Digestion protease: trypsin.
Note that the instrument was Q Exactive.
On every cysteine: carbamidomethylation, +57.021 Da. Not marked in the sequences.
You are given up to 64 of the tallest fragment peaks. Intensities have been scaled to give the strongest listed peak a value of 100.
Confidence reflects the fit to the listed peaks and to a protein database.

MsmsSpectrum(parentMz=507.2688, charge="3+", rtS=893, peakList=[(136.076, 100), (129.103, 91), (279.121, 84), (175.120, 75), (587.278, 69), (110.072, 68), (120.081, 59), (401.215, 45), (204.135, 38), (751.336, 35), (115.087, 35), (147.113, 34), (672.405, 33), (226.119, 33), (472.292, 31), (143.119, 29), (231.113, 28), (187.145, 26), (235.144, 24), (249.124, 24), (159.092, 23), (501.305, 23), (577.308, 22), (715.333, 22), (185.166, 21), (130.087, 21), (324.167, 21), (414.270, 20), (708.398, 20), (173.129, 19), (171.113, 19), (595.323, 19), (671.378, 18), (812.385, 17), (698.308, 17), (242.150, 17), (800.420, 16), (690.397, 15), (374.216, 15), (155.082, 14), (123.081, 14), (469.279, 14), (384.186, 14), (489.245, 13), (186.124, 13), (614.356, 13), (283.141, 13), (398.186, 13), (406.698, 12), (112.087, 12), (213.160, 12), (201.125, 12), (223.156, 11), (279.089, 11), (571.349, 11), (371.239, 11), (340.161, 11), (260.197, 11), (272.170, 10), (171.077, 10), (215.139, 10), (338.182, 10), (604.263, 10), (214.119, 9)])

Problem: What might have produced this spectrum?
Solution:
  VSHLASLPQGEPER (0.99)

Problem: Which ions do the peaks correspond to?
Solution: 110.072: imm. H | 112.087: imm. R-NH3 | 175.120: y1 | 283.141: PQG internal | 324.167: b3 | 338.182: SHL internal | 384.186: y3-NH3 | 398.186: y7-NH3++ | 401.215: y3 | 406.698: y7++ | 577.308: b6-H2O | 587.278: y5 | 595.323: b6 | 690.397: b7-H2O | 698.308: y6-NH3 | 708.398: b7 | 715.333: y6 | 812.385: y7